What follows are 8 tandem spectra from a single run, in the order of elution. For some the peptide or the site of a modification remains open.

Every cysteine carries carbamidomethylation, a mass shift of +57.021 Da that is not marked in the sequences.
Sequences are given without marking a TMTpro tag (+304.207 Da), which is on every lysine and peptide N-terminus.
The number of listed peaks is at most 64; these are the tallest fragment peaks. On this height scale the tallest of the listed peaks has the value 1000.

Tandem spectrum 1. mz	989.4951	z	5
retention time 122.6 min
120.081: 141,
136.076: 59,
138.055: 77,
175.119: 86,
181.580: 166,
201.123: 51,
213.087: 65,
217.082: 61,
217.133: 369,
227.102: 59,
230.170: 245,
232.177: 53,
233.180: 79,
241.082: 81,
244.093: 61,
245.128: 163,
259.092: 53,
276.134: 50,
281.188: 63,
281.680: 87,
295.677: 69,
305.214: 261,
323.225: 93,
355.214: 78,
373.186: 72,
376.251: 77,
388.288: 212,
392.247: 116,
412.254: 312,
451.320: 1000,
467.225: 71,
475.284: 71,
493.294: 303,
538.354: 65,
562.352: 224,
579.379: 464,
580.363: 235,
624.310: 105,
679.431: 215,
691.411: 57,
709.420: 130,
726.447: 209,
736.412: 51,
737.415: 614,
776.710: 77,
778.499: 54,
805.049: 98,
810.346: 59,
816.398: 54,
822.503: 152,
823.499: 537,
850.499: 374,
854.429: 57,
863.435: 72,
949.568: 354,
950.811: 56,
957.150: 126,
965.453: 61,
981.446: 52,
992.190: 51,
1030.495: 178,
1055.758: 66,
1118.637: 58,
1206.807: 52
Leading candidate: STPFIVPSS(ph)PTEQEGRQDKPM(ox)DTSVLSEEGGEPFQK
Confidence: tentative
Also possible: STPFIVPS(ph)SPTEQEGRQDKPM(ox)DTSVLSEEGGEPFQK, doubtful; STPFIVPSSPTEQEGRQDKPM(ox)DTSVLS(ph)EEGGEPFQK, doubtful; STPFIVPSSPTEQEGRQDKPM(ox)DTS(ph)VLSEEGGEPFQK, doubtful
Positional isomers that this scan does not fully resolve.
Fragment ions for the first candidate: 451.32 [y1]; 579.38 [y2]; 726.45 [y3]; 823.50 [y4]; 412.25 [y4^2]; 392.25 [b1]; 493.29 [b2]; 737.42 [b4]; 850.50 [b5]; 949.57 [b6]; 281.68 [y2-17^2]; 709.42 [y3-17]; 355.21 [y3-17^2]; 475.28 [b2-18]; 562.35 [a3]; 822.50 [a5]; 201.12 [int(LS)]; 217.08 [int(DT)]; 217.13 [int(PF-28)]; 227.10 [int(EP)]; 241.08 [int(EE-18)]; 244.09 [int(QD)]; 245.13 [int(PF)]; 259.09 [int(EE)]; 276.13 [int(FQ)]; 373.19 [int(PFQ)]; 120.08 [immonium F]; 305.21 [cleaved tag]

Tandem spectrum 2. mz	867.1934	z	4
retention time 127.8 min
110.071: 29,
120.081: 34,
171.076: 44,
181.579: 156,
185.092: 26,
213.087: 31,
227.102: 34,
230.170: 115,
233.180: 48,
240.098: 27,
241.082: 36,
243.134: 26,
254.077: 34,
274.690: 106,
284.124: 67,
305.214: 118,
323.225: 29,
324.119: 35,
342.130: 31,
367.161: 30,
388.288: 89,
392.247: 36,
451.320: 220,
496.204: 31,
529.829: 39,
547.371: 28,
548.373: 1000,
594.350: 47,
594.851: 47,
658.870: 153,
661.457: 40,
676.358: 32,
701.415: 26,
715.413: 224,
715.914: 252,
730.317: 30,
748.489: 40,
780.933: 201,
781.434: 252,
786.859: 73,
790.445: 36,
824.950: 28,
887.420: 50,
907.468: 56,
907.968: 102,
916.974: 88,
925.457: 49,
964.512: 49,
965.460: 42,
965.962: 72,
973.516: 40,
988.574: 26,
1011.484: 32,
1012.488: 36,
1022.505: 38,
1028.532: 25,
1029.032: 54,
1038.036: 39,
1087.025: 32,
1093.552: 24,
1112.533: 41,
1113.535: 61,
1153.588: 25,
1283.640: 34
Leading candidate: SFSKEELMSS(ph)DLEETAGSTSIPK
Confidence: doubtful
Also possible: SFSKEELMS(ph)SDLEETAGSTSIPK, doubtful; SFSKEELMSSDLEETAGS(ph)TSIPK, doubtful; SFSKEELMSSDLEET(ph)AGSTSIPK, doubtful
Positional isomers that this scan does not fully resolve.
Fragment ions for the first candidate: 451.32 [y1]; 548.37 [y2]; 274.69 [y2^2]; 661.46 [y3]; 748.49 [y4]; 392.25 [b1]; 529.83 [b4^2]; 594.35 [b5^2]; 658.87 [b6^2]; 715.41 [b7^2]; 780.93 [b8^2]; 965.46 [b11^2]; 243.13 [int(EL)]; 120.08 [immonium F]; 305.21 [cleaved tag]; 594.85 [b5^2 isotope]; 715.91 [b7^2 isotope]; 781.43 [b8^2 isotope]; 965.96 [b11^2 isotope]

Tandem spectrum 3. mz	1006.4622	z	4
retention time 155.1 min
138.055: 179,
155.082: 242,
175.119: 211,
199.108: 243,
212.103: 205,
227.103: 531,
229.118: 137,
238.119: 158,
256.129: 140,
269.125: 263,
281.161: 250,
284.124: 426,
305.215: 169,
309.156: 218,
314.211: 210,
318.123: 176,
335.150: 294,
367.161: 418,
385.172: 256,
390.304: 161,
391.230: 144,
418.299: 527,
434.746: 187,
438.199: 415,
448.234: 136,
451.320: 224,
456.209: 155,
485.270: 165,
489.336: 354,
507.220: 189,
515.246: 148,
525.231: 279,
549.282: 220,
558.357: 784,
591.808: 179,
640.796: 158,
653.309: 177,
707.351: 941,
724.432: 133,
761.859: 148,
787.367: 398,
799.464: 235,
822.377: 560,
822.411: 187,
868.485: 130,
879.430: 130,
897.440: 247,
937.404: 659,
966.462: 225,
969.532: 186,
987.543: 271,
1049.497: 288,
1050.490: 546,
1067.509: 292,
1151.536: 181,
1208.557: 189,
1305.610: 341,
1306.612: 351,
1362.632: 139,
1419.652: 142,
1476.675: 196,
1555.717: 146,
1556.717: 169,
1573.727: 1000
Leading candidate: LAS(ph)PSGSTSS(ph)GLEVVAPEGTSAPGGGPGTLDDSATICR
Confidence: tentative
Also possible: LAS(ph)PSGSTS(ph)SGLEVVAPEGTSAPGGGPGTLDDSATICR, doubtful; LAS(ph)PSGS(ph)TSSGLEVVAPEGTSAPGGGPGTLDDSATICR, doubtful; LAS(ph)PSGSTSSGLEVVAPEGT(ph)SAPGGGPGTLDDSATICR, doubtful
Positional isomers that this scan does not fully resolve.
Fragment ions for the first candidate: 175.12 [y1]; 335.15 [y2]; 448.23 [y3]; 549.28 [y4]; 707.35 [y6]; 822.38 [y7]; 937.40 [y8]; 1050.49 [y9]; 1151.54 [y10]; 1208.56 [y11]; 1305.61 [y12]; 653.31 [y12^2]; 1362.63 [y13]; 1419.65 [y14]; 1476.68 [y15]; 1573.73 [y16]; 787.37 [y16^2]; 418.30 [b1]; 489.34 [b2]; 897.44 [b6]; 318.12 [y2-17]; 1555.72 [y16-18]; 558.36 [b3-98]; 822.41 [b5-18]; 799.46 [b6-98]; 879.43 [b6-18]; 966.46 [b7-18]; 987.54 [b8-98]; 1067.51 [b8-18]; 390.30 [a1]; 155.08 [int(PG)]; 199.11 [int(PE-28)]; 212.10 [int(PGG)]; 227.10 [int(PE)]; 229.12 [int(EV)]; 238.12 [int(SAP-18)]; 256.13 [int(SAP)]; 269.13 [int(PGGG)]; 284.12 [int(PEG)]; 385.17 [int(PEGT)]; 305.22 [cleaved tag]; 1306.61 [y12 isotope]; 1556.72 [y16-18 isotope]

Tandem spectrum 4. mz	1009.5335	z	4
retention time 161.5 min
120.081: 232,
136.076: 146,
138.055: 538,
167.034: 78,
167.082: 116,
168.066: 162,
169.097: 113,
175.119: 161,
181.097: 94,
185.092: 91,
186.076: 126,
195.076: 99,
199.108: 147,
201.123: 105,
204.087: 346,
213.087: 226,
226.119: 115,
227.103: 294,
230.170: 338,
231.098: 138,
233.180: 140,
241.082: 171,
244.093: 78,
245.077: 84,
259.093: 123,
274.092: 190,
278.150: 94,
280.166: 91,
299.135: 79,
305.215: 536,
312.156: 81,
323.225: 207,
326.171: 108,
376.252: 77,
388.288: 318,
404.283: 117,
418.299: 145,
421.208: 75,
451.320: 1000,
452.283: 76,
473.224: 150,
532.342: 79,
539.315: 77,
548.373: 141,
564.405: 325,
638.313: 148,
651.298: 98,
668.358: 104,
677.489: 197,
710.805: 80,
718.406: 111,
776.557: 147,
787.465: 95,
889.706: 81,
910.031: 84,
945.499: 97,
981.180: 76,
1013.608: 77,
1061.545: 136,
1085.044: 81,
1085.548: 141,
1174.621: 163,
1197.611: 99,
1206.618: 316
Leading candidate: DMSPLS(ph)ETEM(ox)ALGKDVTPPPETEVVLIK
Confidence: doubtful
Also possible: DMSPLSETEM(ox)ALGKDVT(ph)PPPETEVVLIK, doubtful; DMSPLSET(ph)EM(ox)ALGKDVTPPPETEVVLIK, doubtful
Positional isomers that this scan does not fully resolve.
Fragment ions for the first candidate: 451.32 [y1]; 564.41 [y2]; 677.49 [y3]; 776.56 [y4]; 638.31 [b3]; 1206.62 [b17-98^2]; 421.21 [int(PPPE)]; 651.30 [int(PPPETE)]; 305.22 [cleaved tag]

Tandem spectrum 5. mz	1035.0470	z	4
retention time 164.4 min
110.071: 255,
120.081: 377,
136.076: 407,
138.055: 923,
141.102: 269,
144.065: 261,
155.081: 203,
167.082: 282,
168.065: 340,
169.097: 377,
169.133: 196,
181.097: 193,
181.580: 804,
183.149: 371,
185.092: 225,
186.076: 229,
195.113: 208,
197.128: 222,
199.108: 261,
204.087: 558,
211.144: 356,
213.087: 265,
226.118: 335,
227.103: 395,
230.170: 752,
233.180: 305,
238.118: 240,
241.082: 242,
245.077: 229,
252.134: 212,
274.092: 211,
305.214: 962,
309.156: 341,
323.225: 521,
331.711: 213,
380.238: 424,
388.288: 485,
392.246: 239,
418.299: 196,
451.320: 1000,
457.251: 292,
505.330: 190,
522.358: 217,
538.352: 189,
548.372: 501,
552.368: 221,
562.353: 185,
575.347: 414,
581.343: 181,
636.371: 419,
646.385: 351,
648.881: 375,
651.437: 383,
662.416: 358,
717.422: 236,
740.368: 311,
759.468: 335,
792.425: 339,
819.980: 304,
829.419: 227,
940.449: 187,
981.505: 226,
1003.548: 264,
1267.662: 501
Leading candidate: SLMSS(ph)PEDLTKDFEELKAEEVDVTK
Confidence: tentative
Also possible: SLMS(ph)SPEDLTKDFEELKAEEVDVTK, doubtful
Positional isomers that this scan does not fully resolve.
Fragment ions for the first candidate: 451.32 [y1]; 552.37 [y2]; 651.44 [y3]; 392.25 [b1]; 505.33 [b2]; 636.37 [b3]; 792.43 [b5-98]; 120.08 [immonium F]; 305.21 [cleaved tag]

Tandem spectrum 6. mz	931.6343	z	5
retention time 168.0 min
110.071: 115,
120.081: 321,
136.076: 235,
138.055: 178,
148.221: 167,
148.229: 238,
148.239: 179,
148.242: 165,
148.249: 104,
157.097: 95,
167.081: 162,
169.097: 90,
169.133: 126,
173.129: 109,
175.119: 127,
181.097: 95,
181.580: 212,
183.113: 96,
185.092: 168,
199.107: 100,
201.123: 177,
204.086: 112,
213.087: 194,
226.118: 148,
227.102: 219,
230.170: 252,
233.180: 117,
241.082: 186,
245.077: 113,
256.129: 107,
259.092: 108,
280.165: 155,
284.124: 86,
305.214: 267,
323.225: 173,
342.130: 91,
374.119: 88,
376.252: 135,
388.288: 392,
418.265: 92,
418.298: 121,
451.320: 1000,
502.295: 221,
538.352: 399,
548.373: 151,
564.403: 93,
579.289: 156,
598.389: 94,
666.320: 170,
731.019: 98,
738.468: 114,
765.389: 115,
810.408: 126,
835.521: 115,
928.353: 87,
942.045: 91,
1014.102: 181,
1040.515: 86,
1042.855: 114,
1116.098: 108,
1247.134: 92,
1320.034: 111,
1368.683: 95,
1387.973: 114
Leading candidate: AGS(ph)PLCNS(ph)NLQDSEEDIEPSYSLFREDTSLPSLSK
Confidence: doubtful
Also possible: AGS(ph)PLCNSNLQDS(ph)EEDIEPSYSLFREDTSLPSLSK, doubtful
Positional isomers that this scan does not fully resolve.
Fragment ions for the first candidate: 451.32 [y1]; 538.35 [y2]; 738.47 [y4]; 835.52 [y5]; 418.27 [y5^2]; 1116.10 [y17^2]; 376.25 [b1]; 810.41 [b5]; 502.30 [b3-98]; 374.12 [int(EED)]; 120.08 [immonium F]; 136.08 [immonium Y]; 305.21 [cleaved tag]

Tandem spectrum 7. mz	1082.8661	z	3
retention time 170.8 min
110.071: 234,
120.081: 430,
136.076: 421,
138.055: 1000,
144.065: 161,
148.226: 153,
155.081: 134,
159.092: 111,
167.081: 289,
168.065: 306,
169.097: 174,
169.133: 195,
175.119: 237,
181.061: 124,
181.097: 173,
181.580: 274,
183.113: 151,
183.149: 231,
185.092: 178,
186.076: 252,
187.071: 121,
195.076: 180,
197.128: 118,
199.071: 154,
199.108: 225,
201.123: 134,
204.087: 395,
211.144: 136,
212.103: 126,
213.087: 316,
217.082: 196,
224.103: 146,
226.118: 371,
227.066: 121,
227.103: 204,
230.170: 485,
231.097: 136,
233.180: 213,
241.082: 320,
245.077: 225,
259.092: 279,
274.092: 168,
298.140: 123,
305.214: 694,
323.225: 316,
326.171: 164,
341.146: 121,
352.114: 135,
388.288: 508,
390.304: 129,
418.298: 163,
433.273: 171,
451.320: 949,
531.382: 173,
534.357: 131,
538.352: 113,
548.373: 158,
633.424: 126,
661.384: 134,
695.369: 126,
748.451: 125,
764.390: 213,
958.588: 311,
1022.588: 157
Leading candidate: QFDS(ph)PM(ox)PSPFQGGSFTLPLDVM(ox)K
Confidence: tentative
Also possible: QFDSPM(ox)PS(ph)PFQGGSFTLPLDVM(ox)K, doubtful
Positional isomers that this scan does not fully resolve.
Fragment ions for the first candidate: 451.32 [y1]; 1022.59 [y6]; 433.27 [b1]; 695.37 [b3]; 534.36 [y2-64]; 633.42 [y3-64]; 748.45 [y4-64]; 958.59 [y6-64]; 764.39 [b4-98]; 120.08 [immonium F]; 305.21 [cleaved tag]

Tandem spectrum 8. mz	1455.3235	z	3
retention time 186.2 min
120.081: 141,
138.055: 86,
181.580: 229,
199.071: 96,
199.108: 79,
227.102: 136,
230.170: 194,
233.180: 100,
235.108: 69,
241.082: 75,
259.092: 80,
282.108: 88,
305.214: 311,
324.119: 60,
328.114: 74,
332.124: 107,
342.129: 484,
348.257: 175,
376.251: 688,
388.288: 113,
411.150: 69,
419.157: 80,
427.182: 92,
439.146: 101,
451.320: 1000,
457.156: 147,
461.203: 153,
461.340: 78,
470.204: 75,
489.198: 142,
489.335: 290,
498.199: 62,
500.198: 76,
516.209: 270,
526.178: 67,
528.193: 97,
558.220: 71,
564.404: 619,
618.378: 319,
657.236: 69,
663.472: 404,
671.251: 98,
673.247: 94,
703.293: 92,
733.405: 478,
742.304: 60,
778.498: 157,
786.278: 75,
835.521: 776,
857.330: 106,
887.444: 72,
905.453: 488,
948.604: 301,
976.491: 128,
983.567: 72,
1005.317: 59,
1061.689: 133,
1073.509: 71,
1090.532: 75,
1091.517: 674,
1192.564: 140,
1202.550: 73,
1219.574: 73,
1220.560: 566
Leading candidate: ALENGDADEPS(ph)FSDPEDFVDDVS(ph)EEELLGDVLK
Confidence: tentative
Also possible: ALENGDADEPS(ph)FS(ph)DPEDFVDDVSEEELLGDVLK, doubtful; ALENGDADEPSFS(ph)DPEDFVDDVS(ph)EEELLGDVLK, doubtful
Positional isomers that this scan does not fully resolve.
Fragment ions for the first candidate: 451.32 [y1]; 564.40 [y2]; 663.47 [y3]; 778.50 [y4]; 835.52 [y5]; 948.60 [y6]; 1061.69 [y7]; 376.25 [b1]; 489.34 [b2]; 618.38 [b3]; 1090.53 [b8]; 1219.57 [b9]; 887.44 [b6-17]; 1073.51 [b8-17]; 1202.55 [b9-17]; 348.26 [a1]; 461.34 [a2]; 199.11 [int(EP-28)]; 227.10 [int(EP)]; 235.11 [int(FS)]; 241.08 [int(EE-18)]; 259.09 [int(EE)]; 324.12 [int(DEP-18)]; 342.13 [int(DEP)]; 457.16 [int(DPED)]; 489.20 [int(PEDF)]; 703.29 [int(PEDFVD)]; 120.08 [immonium F]; 305.21 [cleaved tag]

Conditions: Species sampled: Homo sapiens. Protein digestion was performed with trypsin. MS2 spectra: HCD, acquired on Orbitrap Fusion Lumos.